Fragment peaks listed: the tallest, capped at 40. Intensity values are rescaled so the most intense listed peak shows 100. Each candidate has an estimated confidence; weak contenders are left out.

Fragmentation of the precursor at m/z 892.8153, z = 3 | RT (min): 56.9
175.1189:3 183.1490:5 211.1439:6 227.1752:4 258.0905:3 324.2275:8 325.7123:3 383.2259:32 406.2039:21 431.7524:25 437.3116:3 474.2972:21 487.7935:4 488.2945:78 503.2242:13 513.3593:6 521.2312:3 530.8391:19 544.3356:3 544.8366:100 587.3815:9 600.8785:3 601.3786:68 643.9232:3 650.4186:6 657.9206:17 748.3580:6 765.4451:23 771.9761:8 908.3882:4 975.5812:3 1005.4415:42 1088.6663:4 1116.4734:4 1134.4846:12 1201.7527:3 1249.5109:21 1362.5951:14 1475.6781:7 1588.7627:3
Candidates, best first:
  (+229.16)-ALVHDPLLLLLDEPC(+57.02)GGLDSGSR (prob. 0.99)
Molecular formula: C114[13C]4H195N30[15N]O37S; Calculated mass: 2675.4155 Da; Precursor error: +3.2 ppm; Explained intensity: 90%; Residues the ladder does not order: A1-V3, G16-L18, S20-S22
Ions assigned:
175.1189 y1
183.1490 int PL-CO
211.1439 int PL
227.1752 int LL
258.0905 int PC(+57.02)
324.2275 int PLL
325.7123 b4^2
383.2259 b5^2
406.2039 y4
431.7524 b6^2
437.3116 int PLLL
488.2945 b7^2
503.2242 y10^2
513.3593 b3
521.2312 y5
544.8366 b8^2
601.3786 b9^2
650.4186 b4
657.9206 b10^2
748.3580 y8
765.4451 b5
771.9761 b12^2
908.3882 y9
975.5812 b7
1005.4415 y10
1088.6663 b8
1116.4734 y11-H2O
1134.4846 y11
1201.7527 b9
1249.5109 y12
1362.5951 y13
1475.6781 y14
1588.7627 y15

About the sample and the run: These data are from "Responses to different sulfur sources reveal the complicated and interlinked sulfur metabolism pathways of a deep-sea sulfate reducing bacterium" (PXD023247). Sample organism: Oceanidesulfovibrio marinus. Conditions of this sample: run type: fraction series; strain: CS1; material: cells. Digestion protease: trypsin. Fragmentation: HCD; instrument: Q Exactive Plus.